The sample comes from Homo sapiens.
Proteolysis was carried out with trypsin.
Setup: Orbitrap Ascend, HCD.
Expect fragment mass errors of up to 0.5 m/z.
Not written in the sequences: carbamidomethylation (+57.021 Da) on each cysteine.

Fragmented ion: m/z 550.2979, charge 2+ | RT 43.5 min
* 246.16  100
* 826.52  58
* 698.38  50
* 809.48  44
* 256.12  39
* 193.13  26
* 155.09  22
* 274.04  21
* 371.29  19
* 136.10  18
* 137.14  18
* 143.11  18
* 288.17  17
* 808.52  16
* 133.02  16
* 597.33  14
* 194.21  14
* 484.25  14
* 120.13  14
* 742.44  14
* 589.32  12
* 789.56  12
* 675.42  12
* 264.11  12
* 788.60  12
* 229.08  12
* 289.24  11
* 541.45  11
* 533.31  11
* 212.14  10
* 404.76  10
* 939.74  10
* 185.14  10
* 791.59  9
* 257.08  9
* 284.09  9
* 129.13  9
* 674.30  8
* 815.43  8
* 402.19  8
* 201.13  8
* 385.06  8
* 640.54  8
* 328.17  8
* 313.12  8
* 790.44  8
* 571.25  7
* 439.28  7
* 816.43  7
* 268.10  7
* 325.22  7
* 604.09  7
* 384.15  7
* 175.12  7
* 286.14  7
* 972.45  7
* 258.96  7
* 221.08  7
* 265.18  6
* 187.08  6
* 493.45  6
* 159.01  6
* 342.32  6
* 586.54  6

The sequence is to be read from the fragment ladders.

With a charge of 2+, the precursor at m/z 550.2979 amounts to 1098.581 Da as a neutral molecule.

y ladder, starting at 19.018 for water plus a proton, read from the C-terminus:
y ion 155.09: +136.07 = an unresolved gap
y ion 256.12: +101.03 = T
y ion 371.29: +115.17 = D
y ion 484.25: +112.96 = L/I
y ion 597.33: +113.08 = L/I
y ion 698.38: +101.05 = T
y ion 826.52: +128.14 = K/Q
Remainder from the last y ion to MH+: 273.07 = maybe C(+57.02) + L/I, or S + W; order not shown

Here is the b series, read from the N-terminus and starting from a proton (1.007):
b2 274.04: +273.03 = maybe C(+57.02) + L/I, or S + W; order not shown
b3 402.19: +128.15 = K/Q

Partial sequence: <gap 273.03>(K/Q)TLLDT<gap 136.07>. Read L as L or I.

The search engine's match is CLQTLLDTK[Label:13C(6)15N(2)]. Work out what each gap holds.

C[Carbamidomethyl]L accounts for the 273.03 gap (calc. 273.115).
K[Label:13C(6)15N(2)] accounts for the 136.07 gap (calc. 136.109).
The peptide's calculated mass is 1098.583 Da.

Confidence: 0.99
Ion assignments:
mz,ion
133.02,a1
155.09,y1
246.16,a2
256.12,y2
274.04,b2
371.29,y3
384.15,b3-H2O
385.06,b3-NH3
402.19,b3
484.25,y4
541.45,parent-H2O²⁺
597.33,y5
698.38,y6
826.52,y7